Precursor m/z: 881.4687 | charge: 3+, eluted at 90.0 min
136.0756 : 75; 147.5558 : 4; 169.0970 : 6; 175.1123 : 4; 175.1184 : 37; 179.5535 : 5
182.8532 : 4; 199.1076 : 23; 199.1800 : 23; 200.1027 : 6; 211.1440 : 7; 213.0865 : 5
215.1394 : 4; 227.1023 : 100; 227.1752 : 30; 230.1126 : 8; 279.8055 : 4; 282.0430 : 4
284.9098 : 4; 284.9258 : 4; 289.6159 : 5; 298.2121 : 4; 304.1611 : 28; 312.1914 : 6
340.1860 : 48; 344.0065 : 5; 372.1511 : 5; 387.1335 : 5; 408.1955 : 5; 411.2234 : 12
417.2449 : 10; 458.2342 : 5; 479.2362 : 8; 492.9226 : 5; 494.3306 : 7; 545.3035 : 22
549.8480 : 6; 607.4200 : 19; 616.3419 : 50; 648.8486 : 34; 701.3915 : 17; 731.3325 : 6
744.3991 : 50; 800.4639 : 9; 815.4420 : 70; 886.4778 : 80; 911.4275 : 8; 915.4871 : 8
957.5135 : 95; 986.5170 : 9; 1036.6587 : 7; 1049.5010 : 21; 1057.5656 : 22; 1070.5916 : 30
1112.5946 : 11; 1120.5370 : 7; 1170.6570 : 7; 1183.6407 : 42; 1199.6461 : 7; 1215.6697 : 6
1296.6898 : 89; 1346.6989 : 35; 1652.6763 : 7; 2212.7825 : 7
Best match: LIAPLVTEM[+15.9949]GAAYPELAAAQAQIER (0.99)
Mods: oxidation on M9
Calculated mass: 2641.3785 Da
Precursor error: +2.2 ppm
Share of listed intensity explained: 81%
Bond coverage: 17 of 24
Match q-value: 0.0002
Source protein: Alanine--tRNA ligase (alaS, A0A2K8UFT4)
Residues: 324-348
Species: Candidatus Thiodictyon
Neutral mass: 2641.384 Da
Identified fragments: 136.0756 is immonium Y, 169.0970 is internal AP, 175.1184 is y1, 199.1076 is internal PE-CO, 199.1800 is a2, 200.1027 is internal AQ, 211.1440 is internal PL, 227.1023 is internal PE, 227.1752 is b2, 298.2121 is b3, 304.1611 is y2, 340.1860 is internal PEL, 411.2234 is internal PELA, 417.2449 is y3, 545.3035 is y4, 607.4200 is b6, 616.3419 is y5, 648.8486 is y12 2+, 744.3991 is y6, 815.4420 is y7, 886.4778 is y8, 957.5135 is y9, 1070.5916 is y10, 1112.5946 is b11, 1183.6407 is b12, 1199.6461 is y11, 1296.6898 is y12, 1346.6989 is b13

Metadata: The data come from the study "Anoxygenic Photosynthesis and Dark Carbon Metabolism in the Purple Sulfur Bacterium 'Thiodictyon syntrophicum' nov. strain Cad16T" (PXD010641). The origin of the sample is Candidatus Thiodictyon syntrophicum str. Cad16. Recorded for this sample: strain: Cad16T; genome: GCA_002813775.1; material: cells from in situ dialysis bag culture; medium: autotrophic Pfennig's medium II; setting: Lake Cadagno chemocline, in situ. Proteolysis was carried out with trypsin. Instrument = Q Exactive; fragmentation = HCD.